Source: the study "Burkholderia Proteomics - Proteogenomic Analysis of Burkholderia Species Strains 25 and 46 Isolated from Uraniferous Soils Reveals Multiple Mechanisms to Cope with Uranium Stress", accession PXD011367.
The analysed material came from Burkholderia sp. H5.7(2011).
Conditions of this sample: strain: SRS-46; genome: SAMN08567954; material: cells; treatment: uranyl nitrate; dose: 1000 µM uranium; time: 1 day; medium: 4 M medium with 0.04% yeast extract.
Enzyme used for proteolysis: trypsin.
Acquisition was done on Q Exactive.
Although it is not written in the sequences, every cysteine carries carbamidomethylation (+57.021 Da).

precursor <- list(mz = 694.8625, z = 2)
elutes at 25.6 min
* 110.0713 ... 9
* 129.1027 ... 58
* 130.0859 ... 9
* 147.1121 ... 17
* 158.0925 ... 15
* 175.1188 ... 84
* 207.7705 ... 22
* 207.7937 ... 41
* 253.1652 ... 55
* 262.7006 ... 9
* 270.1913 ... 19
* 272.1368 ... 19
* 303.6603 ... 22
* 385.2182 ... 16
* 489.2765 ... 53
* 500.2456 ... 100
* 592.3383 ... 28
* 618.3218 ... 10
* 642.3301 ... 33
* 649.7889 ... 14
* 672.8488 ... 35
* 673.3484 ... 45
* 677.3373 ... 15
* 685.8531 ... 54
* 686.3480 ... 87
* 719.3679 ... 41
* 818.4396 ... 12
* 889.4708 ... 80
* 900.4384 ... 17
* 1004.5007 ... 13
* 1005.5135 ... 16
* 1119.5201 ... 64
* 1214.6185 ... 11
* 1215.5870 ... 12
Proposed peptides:
  LRDDAVTETVNR [0.99]
Modified residues: none; Formula: C56H97N19O22; Calculated mass: 1387.7056 Da; Matched intensity: 65%; Bond coverage: 8 of 11; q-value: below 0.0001; Source protein: Aspartyl/glutamyl-tRNA(Asn/Gln) amidotransferase subunit C (gatC, A0A107FUZ1); Precursor neutral mass: 1387.710 Da; Stretches of unproven order: L1-R2, T9-N11
Assignments: y1-NH3 = 158.0925 | y1 = 175.1188 | b2-NH3 = 253.1652 | b2 = 270.1913 | y2-NH3 = 272.1368 | b3 = 385.2182 | y4 = 489.2765 | b4 = 500.2456 | y5 = 618.3218 | parent-H2O++ = 685.8531 | parent-NH3++ = 686.3480 | y6 = 719.3679 | y7 = 818.4396 | y8 = 889.4708 | b8 = 900.4384 | y9 = 1004.5007 | y10 = 1119.5201